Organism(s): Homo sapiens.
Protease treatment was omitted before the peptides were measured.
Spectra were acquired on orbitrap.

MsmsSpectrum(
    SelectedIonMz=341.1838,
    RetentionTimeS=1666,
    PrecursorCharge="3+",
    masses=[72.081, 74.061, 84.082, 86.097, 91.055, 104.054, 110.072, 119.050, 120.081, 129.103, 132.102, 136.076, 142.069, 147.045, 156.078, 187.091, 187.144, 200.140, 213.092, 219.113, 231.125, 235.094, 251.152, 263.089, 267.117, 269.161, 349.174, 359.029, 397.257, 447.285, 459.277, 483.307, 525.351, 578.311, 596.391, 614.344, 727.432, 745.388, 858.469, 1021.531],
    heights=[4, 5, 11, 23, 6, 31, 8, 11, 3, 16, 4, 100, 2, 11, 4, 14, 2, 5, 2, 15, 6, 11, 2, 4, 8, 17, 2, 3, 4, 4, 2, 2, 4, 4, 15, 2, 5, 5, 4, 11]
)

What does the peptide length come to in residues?
A total of 8 residues.

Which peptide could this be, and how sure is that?
YMMAKKHL (very high, 99%)

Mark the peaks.
84.082 [Imm-K-NH3], 86.097 [Imm-L/I], 104.054 [Imm-M], 110.072 [Imm-H], 132.102 [y1], 136.076 [Imm-Y], 200.140 [internal-AK], 235.094 [internal-MM-CO], 251.152 [y2-H2O], 263.089 [internal-MM], 267.117 [a2], 269.161 [y2], 397.257 [y3], 459.277 [internal-MAKK], 525.351 [y4], 596.391 [y5], 727.432 [y6], 858.469 [y7], 1021.531 [p]

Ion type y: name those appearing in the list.
y1, y2, y3, y4, y5, y6 and y7.

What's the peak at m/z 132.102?
m/z: 132.102 | Ion: y1 | Description: the last residue (L), charge 1+